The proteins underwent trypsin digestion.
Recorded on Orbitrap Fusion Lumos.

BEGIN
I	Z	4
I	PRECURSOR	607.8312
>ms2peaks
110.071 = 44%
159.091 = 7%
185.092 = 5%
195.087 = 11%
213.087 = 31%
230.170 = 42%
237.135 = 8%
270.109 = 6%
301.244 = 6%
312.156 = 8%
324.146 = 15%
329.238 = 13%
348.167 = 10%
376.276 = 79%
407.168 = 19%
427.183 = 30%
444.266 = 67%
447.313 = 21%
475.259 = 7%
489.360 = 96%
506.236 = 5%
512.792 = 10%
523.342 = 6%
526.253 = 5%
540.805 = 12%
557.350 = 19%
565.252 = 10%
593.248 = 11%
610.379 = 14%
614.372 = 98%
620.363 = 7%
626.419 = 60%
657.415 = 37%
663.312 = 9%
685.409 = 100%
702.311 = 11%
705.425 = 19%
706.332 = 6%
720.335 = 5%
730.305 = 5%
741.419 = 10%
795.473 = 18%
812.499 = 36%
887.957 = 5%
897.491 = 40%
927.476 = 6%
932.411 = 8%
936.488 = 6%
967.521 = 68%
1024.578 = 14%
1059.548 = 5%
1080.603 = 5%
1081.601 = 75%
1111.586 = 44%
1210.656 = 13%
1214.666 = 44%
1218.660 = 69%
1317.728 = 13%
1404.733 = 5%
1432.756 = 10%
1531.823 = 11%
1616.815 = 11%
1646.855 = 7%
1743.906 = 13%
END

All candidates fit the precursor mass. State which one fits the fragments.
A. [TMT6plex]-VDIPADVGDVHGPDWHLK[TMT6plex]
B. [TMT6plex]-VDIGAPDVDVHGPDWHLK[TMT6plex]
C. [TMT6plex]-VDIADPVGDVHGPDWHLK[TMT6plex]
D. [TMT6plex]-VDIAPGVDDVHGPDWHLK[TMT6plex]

B, [TMT6plex]-VDIGAPDVDVHGPDWHLK[TMT6plex]. How many b and y ions match? 19 for A, 24 for B, 18 for C and 19 for D.

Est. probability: 99%
Peak identities: {"imm H": 110.071, "imm W": 159.091, "int. PD-CO": 185.092, "int. HG": 195.087, "int. PD": 213.087, "intact tag": 230.170, "int. VH": 237.135, "int. GPD": 270.109, "a1": 301.244, "int. PDV": 312.156, "int. WH": 324.146, "b1": 329.238, "y1": 376.276, "int. HGPD": 407.168, "int. PDVD": 427.183, "b2": 444.266, "y2": 489.360, "y6++": 512.792, "int. PDVDV": 526.253, "b3": 557.350, "b4": 614.372, "y3": 626.419, "a5": 657.415, "int. PDVDVH": 663.312, "b5": 685.409, "y4-NH3": 795.473, "y4": 812.499, "b7": 897.491, "y15-H2O++": 927.476, "y15++": 936.488, "y6": 1024.578, "y7": 1081.601, "b9": 1111.586, "b10": 1210.656, "y8": 1218.660, "y9": 1317.728, "b12": 1404.733, "y10": 1432.756, "y11": 1531.823, "b14": 1616.815, "y12": 1646.855, "y13": 1743.906}